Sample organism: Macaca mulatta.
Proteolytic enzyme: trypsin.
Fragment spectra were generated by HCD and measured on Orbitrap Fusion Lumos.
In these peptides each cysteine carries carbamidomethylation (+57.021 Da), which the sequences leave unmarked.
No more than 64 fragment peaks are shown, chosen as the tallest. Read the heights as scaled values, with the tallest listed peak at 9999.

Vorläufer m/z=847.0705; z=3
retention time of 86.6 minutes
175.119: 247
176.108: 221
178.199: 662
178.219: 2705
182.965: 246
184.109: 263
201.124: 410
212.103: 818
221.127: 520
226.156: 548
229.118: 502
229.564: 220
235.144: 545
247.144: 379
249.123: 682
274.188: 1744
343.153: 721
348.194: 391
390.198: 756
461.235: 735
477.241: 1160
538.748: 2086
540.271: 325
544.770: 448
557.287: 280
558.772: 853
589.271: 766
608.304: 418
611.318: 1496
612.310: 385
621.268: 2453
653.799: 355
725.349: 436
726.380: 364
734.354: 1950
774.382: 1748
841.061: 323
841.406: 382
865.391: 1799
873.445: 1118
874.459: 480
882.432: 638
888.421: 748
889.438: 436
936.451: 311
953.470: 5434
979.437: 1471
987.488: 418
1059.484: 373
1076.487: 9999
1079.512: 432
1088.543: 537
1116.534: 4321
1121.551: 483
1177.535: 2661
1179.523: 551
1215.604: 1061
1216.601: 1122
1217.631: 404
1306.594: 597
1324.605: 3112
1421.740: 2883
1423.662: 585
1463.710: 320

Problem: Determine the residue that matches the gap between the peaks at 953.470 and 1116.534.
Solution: The two peaks differ by 163.064; this matches tyrosine (Y), residue mass 163.063.

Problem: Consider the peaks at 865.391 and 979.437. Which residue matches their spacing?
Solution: Delta = 114.046; match: asparagine (N) (residue mass 114.043).

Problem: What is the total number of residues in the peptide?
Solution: It has 24 residues.

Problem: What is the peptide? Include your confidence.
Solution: VENPKADAGAYVFTPNMICAGGEK (prob. 0.99)

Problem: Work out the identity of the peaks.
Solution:
y_4: 390.198
y_5: 461.235
y_6: 621.268
y_7: 734.354
y_8: 865.391
y_9: 979.437
y_10: 1076.487
y_10²⁺: 538.748
y_11: 1177.535
y_11²⁺: 589.271
y_12: 1324.605
y_13: 1423.662
b_2: 229.118
b_9: 882.432
b_10: 953.470
b_10²⁺: 477.241
b_11: 1116.534
b_11²⁺: 558.772
b_12: 1215.604
b_12²⁺: 608.304
b_14: 1463.710
y_12-H2O: 1306.594
y_12-H2O²⁺: 653.799
b_10-NH3: 936.451
a_2: 201.124
a_11: 1088.543
p-H2O³⁺: 841.061
int NP-CO: 184.109
int NP: 212.103
int FT-CO: 221.127
int PK: 226.156
int VF: 247.144
int FT: 249.123
int VFT: 348.194
b_12+i: 1216.601

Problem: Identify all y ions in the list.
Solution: y4, y5, y6, y7, y8, y9, y10, y11, y12 and y13.

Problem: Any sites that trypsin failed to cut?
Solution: 1 missed, following K5.